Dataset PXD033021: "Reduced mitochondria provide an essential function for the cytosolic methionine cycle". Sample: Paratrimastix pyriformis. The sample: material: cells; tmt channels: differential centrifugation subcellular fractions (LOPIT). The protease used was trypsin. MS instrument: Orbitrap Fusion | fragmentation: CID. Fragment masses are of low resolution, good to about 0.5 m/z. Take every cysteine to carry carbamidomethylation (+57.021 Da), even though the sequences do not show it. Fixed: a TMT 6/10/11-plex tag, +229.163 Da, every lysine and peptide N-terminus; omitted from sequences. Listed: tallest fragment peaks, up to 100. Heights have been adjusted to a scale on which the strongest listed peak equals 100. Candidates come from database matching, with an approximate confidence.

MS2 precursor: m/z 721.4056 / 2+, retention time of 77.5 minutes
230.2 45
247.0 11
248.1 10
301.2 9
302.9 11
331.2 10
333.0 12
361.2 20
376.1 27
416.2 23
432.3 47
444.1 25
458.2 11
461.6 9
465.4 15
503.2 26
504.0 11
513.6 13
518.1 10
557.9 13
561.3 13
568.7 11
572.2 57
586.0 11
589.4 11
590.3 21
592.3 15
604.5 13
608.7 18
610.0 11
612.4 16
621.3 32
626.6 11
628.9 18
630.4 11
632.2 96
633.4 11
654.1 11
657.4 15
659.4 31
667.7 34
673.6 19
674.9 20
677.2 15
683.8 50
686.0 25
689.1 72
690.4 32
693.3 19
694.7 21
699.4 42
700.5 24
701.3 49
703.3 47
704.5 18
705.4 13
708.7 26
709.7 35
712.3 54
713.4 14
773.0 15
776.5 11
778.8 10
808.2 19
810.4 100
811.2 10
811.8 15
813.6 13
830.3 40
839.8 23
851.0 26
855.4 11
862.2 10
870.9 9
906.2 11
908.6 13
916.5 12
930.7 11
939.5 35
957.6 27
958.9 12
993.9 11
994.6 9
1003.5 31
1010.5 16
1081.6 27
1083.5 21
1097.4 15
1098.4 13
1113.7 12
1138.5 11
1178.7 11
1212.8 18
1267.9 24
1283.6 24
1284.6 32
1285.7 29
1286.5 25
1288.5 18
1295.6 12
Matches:
* MAAEPTPGIVAR (confident)
Mods: only the fixed ones | Elemental formula: C60[13C]4H109N16[15N]O18S | Monoisotopic mass: 1440.7962 Da | Error: +0.3 ppm | Explained intensity: 24% | Cleavages seen: 7 of 11 | Protein: Protein farnesyltransferase/geranylgeranyltransferase type-1 subunit alpha (PAPYR_7841, A0ABQ8UEK9) | Neutral mass: 1440.797 Da | Order taken from the database: P5-T6, P7-G8, V10-R12
Peak assignments: 458.2: y4 | 612.4: y6 | 810.4: y8 | 939.5: y9 | 1010.5: y10 | 1081.6: y11 | 361.2: b1 | 432.3: b2 | 503.2: b3 | 632.2: b4 | 830.3: b6 | 1097.4: b9 | 1178.7: b10-H2O | 333.0: a1 | 712.3: parent-H2O++ | 1098.4: b9 13C